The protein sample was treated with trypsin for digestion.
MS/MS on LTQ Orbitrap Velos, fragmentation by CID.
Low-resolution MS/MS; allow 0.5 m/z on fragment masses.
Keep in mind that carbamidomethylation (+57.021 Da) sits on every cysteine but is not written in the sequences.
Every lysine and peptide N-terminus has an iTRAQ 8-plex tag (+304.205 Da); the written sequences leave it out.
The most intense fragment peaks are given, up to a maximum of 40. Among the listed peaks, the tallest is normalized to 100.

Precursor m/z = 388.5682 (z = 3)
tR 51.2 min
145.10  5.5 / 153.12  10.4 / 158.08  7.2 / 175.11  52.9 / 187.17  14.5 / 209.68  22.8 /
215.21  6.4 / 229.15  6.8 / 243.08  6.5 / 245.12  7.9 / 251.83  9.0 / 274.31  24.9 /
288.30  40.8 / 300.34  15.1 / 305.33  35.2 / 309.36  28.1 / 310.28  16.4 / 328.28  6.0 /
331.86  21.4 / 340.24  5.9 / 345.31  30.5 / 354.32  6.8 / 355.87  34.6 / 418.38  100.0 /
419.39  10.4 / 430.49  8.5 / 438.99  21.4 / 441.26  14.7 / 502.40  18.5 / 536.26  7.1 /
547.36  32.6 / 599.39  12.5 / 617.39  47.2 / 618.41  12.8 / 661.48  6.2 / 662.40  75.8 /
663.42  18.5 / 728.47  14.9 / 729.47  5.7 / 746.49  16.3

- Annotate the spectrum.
  175.11: y1 +R
288.30: y2 +L
502.40: y4 +LT
251.83: y4²⁺
617.39: y5 +D
309.36: y5²⁺
746.49: y6 +E
418.38: b1 +L
209.68: b1²⁺
547.36: b2 +E
274.31: b2²⁺
662.40: b3 +D
331.86: b3²⁺
438.99: b5²⁺ +LT
158.08: y1-NH3
599.39: y5-H2O
300.34: y5-H2O²⁺
728.47: y6-H2O
419.39: b1+i
618.41: y5+i
663.42: b3+i

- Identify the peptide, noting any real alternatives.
  LEDLTLR, probability 95%

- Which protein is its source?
  Hypoxia up-regulated protein 1 (Hyou1, Q63617, Rattus norvegicus), residues 723 to 729.

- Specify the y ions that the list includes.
  y1, y2, y4, y5 and y6.